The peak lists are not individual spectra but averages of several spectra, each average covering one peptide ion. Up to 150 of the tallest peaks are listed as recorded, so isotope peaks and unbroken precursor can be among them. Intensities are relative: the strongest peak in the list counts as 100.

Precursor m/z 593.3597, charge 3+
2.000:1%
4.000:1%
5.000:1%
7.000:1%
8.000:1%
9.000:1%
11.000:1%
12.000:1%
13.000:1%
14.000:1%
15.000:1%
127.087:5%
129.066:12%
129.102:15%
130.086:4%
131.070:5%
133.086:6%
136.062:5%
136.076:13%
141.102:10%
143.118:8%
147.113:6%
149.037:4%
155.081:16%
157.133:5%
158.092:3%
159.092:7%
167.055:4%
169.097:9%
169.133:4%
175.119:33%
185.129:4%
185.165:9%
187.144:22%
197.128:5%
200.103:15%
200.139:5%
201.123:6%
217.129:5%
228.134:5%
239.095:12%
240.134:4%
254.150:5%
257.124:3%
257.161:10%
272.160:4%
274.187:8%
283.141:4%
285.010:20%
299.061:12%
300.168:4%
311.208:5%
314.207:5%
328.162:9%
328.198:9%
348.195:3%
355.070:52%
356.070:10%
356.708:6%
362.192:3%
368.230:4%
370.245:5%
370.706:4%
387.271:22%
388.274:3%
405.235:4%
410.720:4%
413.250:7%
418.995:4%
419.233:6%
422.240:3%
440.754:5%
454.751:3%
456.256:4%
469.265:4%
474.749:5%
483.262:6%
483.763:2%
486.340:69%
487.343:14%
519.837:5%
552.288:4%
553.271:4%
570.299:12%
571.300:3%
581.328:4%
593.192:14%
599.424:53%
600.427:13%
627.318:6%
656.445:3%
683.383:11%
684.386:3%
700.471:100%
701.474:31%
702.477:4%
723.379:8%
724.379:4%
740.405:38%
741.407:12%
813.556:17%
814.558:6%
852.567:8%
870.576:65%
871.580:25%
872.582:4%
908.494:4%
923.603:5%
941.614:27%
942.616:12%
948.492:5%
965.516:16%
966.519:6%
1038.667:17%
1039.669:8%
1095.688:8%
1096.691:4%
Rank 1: AGAQKNIGPAGLTIVIVR, 0.99
Mods: none
Explained intensity: 74%
Backbone bonds with an ion: 16 of 17
Protein: Phosphoserine aminotransferase (serC, P23721)
Protein's organism: Escherichia coli
Order taken from the database: A1-G2
Assigned peaks:
mz,ion
700.471,y6
486.340,y4
870.576,y8
599.424,y5
740.405,b8
175.119,y1
701.474,y6 isotope
941.614,y9
871.580,y8 isotope
387.271,y3
1038.667,y10
813.556,y7
965.516,b11
155.081,internal GP
200.103,b3
487.343,y4 isotope
600.427,y5 isotope
570.299,b6
129.066,b2
741.407,b8 isotope
942.616,y9 isotope
683.383,b7
141.102,internal PA-CO
257.161,y2-NH3
328.162,b4
328.198,internal AQK
169.097,internal PA
1095.688,y11
274.187,y2
1039.669,y10 isotope
852.567,y8-H2O
723.379,b8-NH3
413.250,internal KNIG
966.519,b11 isotope
814.558,y7 isotope
419.233,b9++
483.262,b11++
127.087,internal GP-CO
314.207,internal TIV
519.837,y10++
200.139,internal NI-CO
228.134,internal NI
948.492,b11-NH3
474.749,b11-NH3++
254.150,internal GLT-H2O
923.603,y9-H2O
370.245,y3-NH3
300.168,a4
1096.691,y11 isotope
552.288,b6-H2O
283.141,internal GPAG
702.477,y6 2nd isotope
553.271,b6-NH3
872.582,y8 2nd isotope
908.494,b10
456.256,b5
410.720,b9-NH3++
724.379,b8-NH3 isotope
272.160,internal GLT
370.706,b8++
454.751,b10++
158.092,y1-NH3
257.124,internal GAQ
362.192,b8-NH3++
684.386,b7 isotope
571.300,b6 isotope
388.274,y3 isotope
483.763,b11++ isotope

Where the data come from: Species sampled: Escherichia coli. These are HCD spectra.